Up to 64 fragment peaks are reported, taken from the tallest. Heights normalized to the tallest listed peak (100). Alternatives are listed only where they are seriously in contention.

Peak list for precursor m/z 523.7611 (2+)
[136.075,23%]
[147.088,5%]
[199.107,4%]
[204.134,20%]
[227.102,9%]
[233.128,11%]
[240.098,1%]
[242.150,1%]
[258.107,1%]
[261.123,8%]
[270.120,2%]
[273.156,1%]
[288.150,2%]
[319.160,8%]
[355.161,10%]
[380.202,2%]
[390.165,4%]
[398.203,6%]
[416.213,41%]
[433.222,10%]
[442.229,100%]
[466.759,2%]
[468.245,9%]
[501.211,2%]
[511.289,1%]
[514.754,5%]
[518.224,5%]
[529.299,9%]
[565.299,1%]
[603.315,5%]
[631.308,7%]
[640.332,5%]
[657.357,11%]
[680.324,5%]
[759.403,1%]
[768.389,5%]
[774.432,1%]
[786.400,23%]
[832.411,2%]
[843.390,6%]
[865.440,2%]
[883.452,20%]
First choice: YPEQLPN[Deamidated]GK
How sure: 0.99
Formula: C47H71N11O16
Residues whose order the peaks leave open: G8-K9
Fragment annotation:
y2 204.134
y3 319.160
y4 416.213
y5 529.299
y6 657.357
y7 786.400
y8 883.452
y8^2 442.229
b2 261.123
b3 390.165
b4 518.224
b5 631.308
b7 843.390
y4-H2O 398.203
y6-NH3 640.332
y7-H2O 768.389
y8-H2O 865.440
y8-H2O^2 433.222
a2 233.128
a5 603.315
precursor-H2O^2 514.754
internal PE-CO 199.107
internal PE 227.102
internal EQ-H2O 240.098
internal QL 242.150
internal EQ 258.107
internal PEQ 355.161
internal PEQL 468.245
internal PEQLP 565.299
internal PEQLPN[Deamidated] 680.324
immonium Y 136.075

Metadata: Protease: trypsin. The experiment used LTQ Orbitrap Elite as its mass spectrometer.